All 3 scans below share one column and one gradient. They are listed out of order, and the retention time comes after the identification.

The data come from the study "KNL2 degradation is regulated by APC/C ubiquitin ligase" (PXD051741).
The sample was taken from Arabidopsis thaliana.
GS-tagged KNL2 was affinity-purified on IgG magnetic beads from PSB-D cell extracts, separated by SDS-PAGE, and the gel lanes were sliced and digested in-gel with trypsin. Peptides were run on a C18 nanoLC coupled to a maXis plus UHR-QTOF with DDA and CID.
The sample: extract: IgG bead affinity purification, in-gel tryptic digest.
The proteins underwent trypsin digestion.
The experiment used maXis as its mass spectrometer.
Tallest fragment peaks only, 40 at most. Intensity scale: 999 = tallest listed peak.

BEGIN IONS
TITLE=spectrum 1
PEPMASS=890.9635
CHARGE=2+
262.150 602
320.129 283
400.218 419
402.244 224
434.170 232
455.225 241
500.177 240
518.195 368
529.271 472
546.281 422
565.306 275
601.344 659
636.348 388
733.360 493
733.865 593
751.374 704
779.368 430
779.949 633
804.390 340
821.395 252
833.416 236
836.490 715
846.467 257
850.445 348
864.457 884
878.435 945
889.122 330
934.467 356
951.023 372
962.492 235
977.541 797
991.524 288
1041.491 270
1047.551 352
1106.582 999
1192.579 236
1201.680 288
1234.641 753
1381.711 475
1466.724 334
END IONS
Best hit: LTNAFQEIIDAYGVAR (confidence 99%)
Peak assignments: 1106.582 [y10], 864.457 [y8], 977.541 [y9], 1234.641 [y11], 751.374 [y7], 733.360 [y7-H2O], 1381.711 [y12], 529.271 [b5-H2O], 400.218 [b4], 636.348 [y6], 804.390 [b7], 565.306 [y5], 402.244 [y4]
Eluted at 66.1 min

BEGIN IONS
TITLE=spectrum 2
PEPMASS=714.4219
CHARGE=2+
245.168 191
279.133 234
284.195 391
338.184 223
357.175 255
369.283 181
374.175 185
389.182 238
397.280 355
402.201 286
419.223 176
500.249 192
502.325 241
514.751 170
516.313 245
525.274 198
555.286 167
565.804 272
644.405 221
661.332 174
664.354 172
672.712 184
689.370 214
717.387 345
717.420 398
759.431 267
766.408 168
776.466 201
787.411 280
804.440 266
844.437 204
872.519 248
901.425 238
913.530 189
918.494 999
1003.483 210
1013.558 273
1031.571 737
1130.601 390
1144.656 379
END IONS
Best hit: GIILLNSSQILEK (confidence 90%)
Peak assignments: 918.494 [y8], 1031.571 [y9], 717.420 [y6], 284.195 [b3], 1144.656 [y10], 397.280 [b4], 402.201 [internal LNSS], 787.411 [y7-NH3], 1013.558 [y9-H2O], 804.440 [y7], 502.325 [y4], 369.283 [a4]
Another precursor seems to contribute: ALIEELDKVIER, 2+, precursor 714.40. Ions: 516.313 [y4], 644.405 [y5], 759.431 [y6], 872.519 [y7], 1130.601 [y9]
Eluted at 51.5 min

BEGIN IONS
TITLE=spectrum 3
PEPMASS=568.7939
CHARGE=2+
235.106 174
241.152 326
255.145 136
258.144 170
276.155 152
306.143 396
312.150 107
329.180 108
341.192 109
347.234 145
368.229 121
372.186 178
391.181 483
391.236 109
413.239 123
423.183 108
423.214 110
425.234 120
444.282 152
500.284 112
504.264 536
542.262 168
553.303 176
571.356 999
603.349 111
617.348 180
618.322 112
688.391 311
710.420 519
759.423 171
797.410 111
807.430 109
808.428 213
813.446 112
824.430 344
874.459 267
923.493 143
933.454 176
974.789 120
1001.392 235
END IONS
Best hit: DVYAAIIDEK (confidence 99%)
Peak assignments: 504.264 [y4], 391.181 [y3], 306.143 [internal YAA], 688.391 [y6], 617.348 [y5], 759.423 [y7], 258.144 [y2-H2O], 276.155 [y2], 413.239 [internal AIID]
Eluted at 43.8 min